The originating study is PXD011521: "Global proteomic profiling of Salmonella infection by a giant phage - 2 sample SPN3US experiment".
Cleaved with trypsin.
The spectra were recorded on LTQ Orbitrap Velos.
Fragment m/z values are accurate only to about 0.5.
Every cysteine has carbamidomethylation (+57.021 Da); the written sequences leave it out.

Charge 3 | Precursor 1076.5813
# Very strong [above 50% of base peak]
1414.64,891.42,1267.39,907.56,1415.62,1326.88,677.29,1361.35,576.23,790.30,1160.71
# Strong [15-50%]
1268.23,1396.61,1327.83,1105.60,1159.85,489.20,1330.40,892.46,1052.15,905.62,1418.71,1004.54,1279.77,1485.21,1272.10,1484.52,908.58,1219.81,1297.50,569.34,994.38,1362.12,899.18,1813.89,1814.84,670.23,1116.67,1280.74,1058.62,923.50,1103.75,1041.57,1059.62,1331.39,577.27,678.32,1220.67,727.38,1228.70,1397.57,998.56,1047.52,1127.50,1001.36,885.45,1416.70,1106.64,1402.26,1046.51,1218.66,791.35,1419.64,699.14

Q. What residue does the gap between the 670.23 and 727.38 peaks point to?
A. Peak-to-peak difference 57.15; matches glycine (G), residue mass 57.02.

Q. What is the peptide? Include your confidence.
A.
1. LDVAGITGPVAAYSVPANIGE(+14.02)LTLTLTSEVNK | 85%

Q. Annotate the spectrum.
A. y4 (489.20); b6 (569.34); y5 (576.23); y5 isotope (577.27); b7 (670.23); y6 (677.29); y6 isotope (678.32); b8 (727.38); y7 (790.30); y7 isotope (791.35); y8 (891.42); y8 isotope (892.46); b19^2+ (905.62); y17^2+ (907.56); b10 (923.50); b11 (994.38); y9 (1004.54); b12-H2O (1047.52); b23-H2O^2+ (1103.75); y10 (1105.60); y10 isotope (1106.64); y11 (1218.66); b25^2+ (1219.81); b13 (1228.70); b26-H2O^2+ (1267.39); y25^2+ (1279.77); b27^2+ (1326.88); y26^2+ (1330.40); b28-H2O^2+ (1361.35); b15 (1414.64); b15 isotope (1415.62); y13 (1418.71); y13 isotope (1419.64); b30^2+ (1484.52); y17 (1813.89); y17 isotope (1814.84)